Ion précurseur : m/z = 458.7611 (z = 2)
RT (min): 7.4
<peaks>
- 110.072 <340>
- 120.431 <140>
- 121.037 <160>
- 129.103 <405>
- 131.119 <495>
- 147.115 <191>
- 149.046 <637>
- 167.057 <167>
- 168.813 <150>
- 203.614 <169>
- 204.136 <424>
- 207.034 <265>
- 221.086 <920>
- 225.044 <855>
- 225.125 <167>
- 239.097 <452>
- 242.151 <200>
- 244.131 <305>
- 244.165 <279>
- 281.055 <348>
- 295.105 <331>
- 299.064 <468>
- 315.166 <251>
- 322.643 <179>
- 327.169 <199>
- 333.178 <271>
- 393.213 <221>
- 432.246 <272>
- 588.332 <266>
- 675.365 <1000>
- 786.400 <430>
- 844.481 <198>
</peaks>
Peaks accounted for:
129.103 y1-H2O
147.115 y1
204.136 y2
225.125 b2-NH3
242.151 b2
244.131 internal SGV
315.166 y3-H2O
333.178 y3
393.213 y8-H2O(2+)
432.246 y4
588.332 y6
675.365 y7
786.400 y8-NH3
Sequence: IQSGVVEGK (0.99)
Elemental formula: C39H69N11O14
Theoretical neutral mass: 915.5025 Da
Error: +5.6 ppm
Share of listed intensity explained: 39%
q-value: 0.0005
Protein match: Delta-1-pyrroline-5-carboxylate dehydrogenase, mitochondrial (PUT2, P07275)
Location: 299-307
Taxon: Saccharomyces cerevisiae
Observed mass: 915.508 Da

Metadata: The sample material stems from Saccharomyces cerevisiae. Sample details: material: mitochondria; genotype: wild type; method: Orbitrap Exploris 480, DDA positive mode. Cleavage enzyme: trypsin. Fragmentation | HCD.